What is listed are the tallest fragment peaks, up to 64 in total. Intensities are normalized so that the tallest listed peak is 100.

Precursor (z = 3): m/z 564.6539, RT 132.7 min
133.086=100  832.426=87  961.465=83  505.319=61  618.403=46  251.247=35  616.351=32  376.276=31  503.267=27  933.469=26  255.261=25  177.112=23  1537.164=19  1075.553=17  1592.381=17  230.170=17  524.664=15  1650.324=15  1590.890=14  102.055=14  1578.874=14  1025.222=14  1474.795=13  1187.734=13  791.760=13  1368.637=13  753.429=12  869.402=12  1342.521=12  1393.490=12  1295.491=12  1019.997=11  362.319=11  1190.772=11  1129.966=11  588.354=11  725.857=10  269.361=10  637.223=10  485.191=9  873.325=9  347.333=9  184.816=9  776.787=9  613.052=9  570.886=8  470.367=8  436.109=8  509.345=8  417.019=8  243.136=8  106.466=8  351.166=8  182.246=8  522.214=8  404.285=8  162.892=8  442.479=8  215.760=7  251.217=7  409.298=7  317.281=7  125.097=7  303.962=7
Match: [TMT6plex]-ESGLTDELIEK[TMT6plex] (almost certain, 99%)
Modifications: a TMT 6/10/11-plex tag on the N-terminus and a TMT 6/10/11-plex tag on K11 | Molecular formula: C68[13C]8H128N14[15N]2O26 | Precursor mass error: +0.2 ppm | Explained intensity: 39% | Source protein: Uncharacterized protein (MGAL_10B012457, A0A8B6BGR1) | Residues: 24-34 | Protein's organism: Mytilus galloprovincialis | Precursor neutral mass: 1690.940 Da
Fragment annotation:
133.086=100[unassigned]  832.426=87[b6]  961.465=83[b7]  505.319=61[y2]  618.403=46[y3]  251.247=35[unassigned]  616.351=32[b4]  376.276=31[y1]  503.267=27[b3]  933.469=26[a7]  255.261=25[unassigned]  177.112=23[unassigned]  1537.164=19[unassigned]  1075.553=17[unassigned]  1592.381=17[unassigned]  230.170=17[whole tag]  524.664=15[unassigned]  1650.324=15[unassigned]  1590.890=14[unassigned]  102.055=14[E immonium]  1578.874=14[unassigned]  1025.222=14[unassigned]  1474.795=13[unassigned]  1187.734=13[unassigned]  791.760=13[unassigned]  1368.637=13[unassigned]  753.429=12[unassigned]  869.402=12[unassigned]  1342.521=12[unassigned]  1393.490=12[unassigned]  1295.491=12[unassigned]  1019.997=11[unassigned]  362.319=11[unassigned]  1190.772=11[unassigned]  1129.966=11[unassigned]  588.354=11[a4]  725.857=10[unassigned]  269.361=10[unassigned]  637.223=10[unassigned]  485.191=9[unassigned]  873.325=9[unassigned]  347.333=9[unassigned]  184.816=9[unassigned]  776.787=9[unassigned]  613.052=9[unassigned]  570.886=8[unassigned]  470.367=8[unassigned]  436.109=8[unassigned]  509.345=8[unassigned]  417.019=8[unassigned]  243.136=8[unassigned]  106.466=8[unassigned]  351.166=8[unassigned]  182.246=8[unassigned]  522.214=8[unassigned]  404.285=8[unassigned]  162.892=8[unassigned]  442.479=8[unassigned]  215.760=7[unassigned]  251.217=7[unassigned]  409.298=7[unassigned]  317.281=7[unassigned]  125.097=7[unassigned]  303.962=7[unassigned]

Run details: The origin of the sample is Mytilus galloprovincialis. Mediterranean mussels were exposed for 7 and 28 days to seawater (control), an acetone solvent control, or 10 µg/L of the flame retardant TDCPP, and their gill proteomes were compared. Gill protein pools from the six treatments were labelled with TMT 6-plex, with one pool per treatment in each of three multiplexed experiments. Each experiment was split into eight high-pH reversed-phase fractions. Sample details: run type: fraction series; material: gills; mixed conditions: control, solvent control (acetone) and TDCPP 10 µg/L at 7 and 28 days; extract: high pH reversed-phase peptide fraction; fraction: fraction 1. enzyme=trypsin. Acquisition was done on LTQ Orbitrap Elite.